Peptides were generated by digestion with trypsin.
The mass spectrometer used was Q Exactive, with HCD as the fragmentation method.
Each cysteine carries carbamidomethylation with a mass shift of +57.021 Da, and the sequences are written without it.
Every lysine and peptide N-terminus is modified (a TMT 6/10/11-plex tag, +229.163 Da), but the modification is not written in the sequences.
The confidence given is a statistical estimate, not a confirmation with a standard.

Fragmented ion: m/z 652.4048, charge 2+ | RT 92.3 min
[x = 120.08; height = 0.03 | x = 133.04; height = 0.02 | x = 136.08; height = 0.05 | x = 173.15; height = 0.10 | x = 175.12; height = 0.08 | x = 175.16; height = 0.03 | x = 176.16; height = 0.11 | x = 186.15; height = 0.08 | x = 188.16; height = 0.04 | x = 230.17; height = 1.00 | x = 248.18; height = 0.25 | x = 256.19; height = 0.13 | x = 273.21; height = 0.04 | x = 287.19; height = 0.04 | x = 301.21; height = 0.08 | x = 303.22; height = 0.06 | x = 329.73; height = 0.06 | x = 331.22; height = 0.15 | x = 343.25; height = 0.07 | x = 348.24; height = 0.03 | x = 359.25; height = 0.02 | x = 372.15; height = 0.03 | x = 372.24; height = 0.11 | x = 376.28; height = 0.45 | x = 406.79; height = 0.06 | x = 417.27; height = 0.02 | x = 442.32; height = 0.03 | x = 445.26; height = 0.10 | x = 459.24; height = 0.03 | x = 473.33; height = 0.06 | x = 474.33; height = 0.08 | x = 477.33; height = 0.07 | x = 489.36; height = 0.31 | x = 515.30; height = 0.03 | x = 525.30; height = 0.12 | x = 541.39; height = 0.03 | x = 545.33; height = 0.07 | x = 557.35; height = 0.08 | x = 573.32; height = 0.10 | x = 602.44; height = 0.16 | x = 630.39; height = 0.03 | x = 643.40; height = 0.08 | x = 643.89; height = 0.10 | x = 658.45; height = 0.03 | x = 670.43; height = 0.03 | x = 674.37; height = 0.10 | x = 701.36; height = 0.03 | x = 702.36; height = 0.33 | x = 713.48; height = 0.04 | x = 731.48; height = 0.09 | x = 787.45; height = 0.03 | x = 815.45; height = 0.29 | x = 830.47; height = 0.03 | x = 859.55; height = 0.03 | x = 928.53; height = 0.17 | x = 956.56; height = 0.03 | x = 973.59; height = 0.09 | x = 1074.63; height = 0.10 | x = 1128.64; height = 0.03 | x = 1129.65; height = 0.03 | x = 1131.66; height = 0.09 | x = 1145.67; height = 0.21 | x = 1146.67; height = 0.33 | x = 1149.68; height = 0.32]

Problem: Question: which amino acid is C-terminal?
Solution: K = lysine.

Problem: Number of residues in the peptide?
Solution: 7 residues.

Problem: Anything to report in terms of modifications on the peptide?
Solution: Negative.

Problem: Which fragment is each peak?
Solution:
230.17,cleaved tag
303.22,a1
331.22,b1
359.25,y1-NH3
372.15,NQE internal
376.28,y1
417.27,a2
445.26,b2
489.36,y2
545.33,a3
573.32,b3
602.44,y3
643.40,p-H2O++
643.89,p-NH3++
674.37,a4
702.36,b4
713.48,y4-H2O
731.48,y4
787.45,a5
815.45,b5
859.55,y5
928.53,b6
956.56,y6-NH3
973.59,y6

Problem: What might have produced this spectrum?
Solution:
1. TNQEILK (very high)

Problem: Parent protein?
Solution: Ral GTPase-activating protein subunit beta (RALGAPB, Q86X10), residues 1174 to 1180.

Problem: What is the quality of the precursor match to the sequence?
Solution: The theoretical value, m/z 652.4029, yields a relative error of +2.9 ppm.

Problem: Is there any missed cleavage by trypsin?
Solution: No missed sites.

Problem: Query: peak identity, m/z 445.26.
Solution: At m/z 445.26 the ion is b2, which denotes the first 2 residues (TN), charge 1+.